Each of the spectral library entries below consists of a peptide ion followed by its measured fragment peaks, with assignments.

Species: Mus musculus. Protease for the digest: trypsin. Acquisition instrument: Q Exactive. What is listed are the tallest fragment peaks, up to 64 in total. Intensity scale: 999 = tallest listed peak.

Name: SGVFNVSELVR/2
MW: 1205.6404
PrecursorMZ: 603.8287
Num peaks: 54
84.044 208 E-H2O immonium
84.081 484
86.097 999 L/I immonium
101.071 91
102.055 134 E immonium
110.072 151
120.081 748 F immonium
129.103 505
130.050 29
130.087 23
136.077 154
141.066 18
143.118 37
145.060 33 b2
147.112 24
155.081 18
157.133 34
158.093 31 y1-NH3
159.093 35
169.133 35
171.076 23
171.112 23
173.128 90
175.120 173 y1
186.126 28 int. NV-CO
187.107 20 int. VS
187.144 28
197.130 20
199.109 135
201.122 65
210.026 29
211.145 29
212.102 29
213.087 19
214.118 19 int. NV
215.141 26
217.082 21 int. SE
219.151 40
226.117 62 b3-H2O
244.128 221 b3
262.120 105 int. FN
274.188 29 y2
330.170 23
331.037 19
341.148 25
387.274 99 y3
460.216 73
488.219 71 b5-NH3
516.311 93 y4
702.409 286 y6
816.462 377 y7
817.453 150
963.529 440 y8
964.518 218
Assignment confidence: 99%

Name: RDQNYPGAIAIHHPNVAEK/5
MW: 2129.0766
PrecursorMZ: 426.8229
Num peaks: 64
84.044 53 E-H2O immonium
84.080 132 K-NH3 immonium
86.096 275 L/I immonium
87.055 88 N immonium
91.054 83
101.070 26 Q immonium
102.055 23 E immonium
110.071 361 H immonium
112.087 29 R-NH3 immonium
119.048 66
120.080 18
127.086 30 int. PG-CO
129.102 97 y1-H2O
130.086 73 y1-NH3
136.076 999 Y immonium
147.112 85 y1
155.081 97 int. PG
157.132 25 int. AI-CO
185.126 17 int. AI
212.102 44 int. PN
223.153 15 int. IH-CO
226.117 87 int. PGA
235.117 16 int. HP
240.132 15
242.150 38 int. GAI
247.129 15 int. HH-CO
251.151 31 int. IH
258.143 44 y2-H2O
272.135 101 b2
275.124 32 int. HH
276.153 30 y2
289.159 24
311.168 31 y8+++
313.187 36 int. GAIA
322.184 26 int. AIH
339.199 32 int. PGAI
344.126 19
347.191 36 y3
382.250 16
400.196 114 b3
401.193 24
410.239 59 y11+++
446.259 20 y4
459.242 19 int. AIHH
469.214 28
486.238 135 a4
497.211 41 b4-NH3
514.234 547 b4
523.325 23 int. PGAIAI
560.304 26 y5
563.335 16
601.384 15
649.303 39 a5
657.348 182 y6
659.368 16
660.380 54
677.294 24 b5
678.868 20 y13++
700.394 23
738.358 30
776.407 17 y7-H2O
794.404 54 y7
795.428 15
931.469 24 y8
Assignment confidence: 99%